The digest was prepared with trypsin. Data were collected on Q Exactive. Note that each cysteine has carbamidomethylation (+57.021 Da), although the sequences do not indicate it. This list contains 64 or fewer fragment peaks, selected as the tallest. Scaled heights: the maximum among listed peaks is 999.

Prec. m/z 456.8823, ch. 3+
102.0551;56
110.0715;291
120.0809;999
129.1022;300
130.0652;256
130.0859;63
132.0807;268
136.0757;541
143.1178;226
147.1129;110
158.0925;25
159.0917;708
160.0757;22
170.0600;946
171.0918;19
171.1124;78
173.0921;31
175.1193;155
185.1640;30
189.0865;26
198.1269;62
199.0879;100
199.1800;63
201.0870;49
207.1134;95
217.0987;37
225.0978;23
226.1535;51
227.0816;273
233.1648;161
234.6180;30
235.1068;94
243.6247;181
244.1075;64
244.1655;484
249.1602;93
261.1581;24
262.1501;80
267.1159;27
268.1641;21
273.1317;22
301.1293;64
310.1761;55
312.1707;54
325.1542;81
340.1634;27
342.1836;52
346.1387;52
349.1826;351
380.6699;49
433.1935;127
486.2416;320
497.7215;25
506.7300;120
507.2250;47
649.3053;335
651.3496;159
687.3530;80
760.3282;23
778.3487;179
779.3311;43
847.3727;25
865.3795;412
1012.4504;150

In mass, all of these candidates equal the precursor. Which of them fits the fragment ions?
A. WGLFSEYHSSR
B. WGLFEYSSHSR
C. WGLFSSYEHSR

A. Compare the matched b and y ions: 13 for A, 9 for B and 8 for C.

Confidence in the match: 99%
What each peak is: 175.1193 y_1, 262.1501 y_2, 349.1826 y_3, 486.2416 y_4, 243.6247 y_4^2, 649.3053 y_5, 325.1542 y_5^2, 778.3487 y_6, 865.3795 y_7, 433.1935 y_7^2, 1012.4504 y_8, 506.7300 y_8^2, 244.1075 b_2, 158.0925 y_1-17, 234.6180 y_4-18^2, 380.6699 y_6-18^2, 847.3727 y_7-18, 497.7215 y_8-18^2, 143.1178 internal GL-28, 171.1124 internal GL, 207.1134 internal FS-28, 217.0987 internal FS-18, 225.0978 internal HS, 233.1648 internal LF-28, 235.1068 internal FS, 261.1581 internal LF, 301.1293 internal YH, 102.0551 imm. E, 110.0715 imm. H, 120.0809 imm. F, 136.0757 imm. Y, 159.0917 imm. W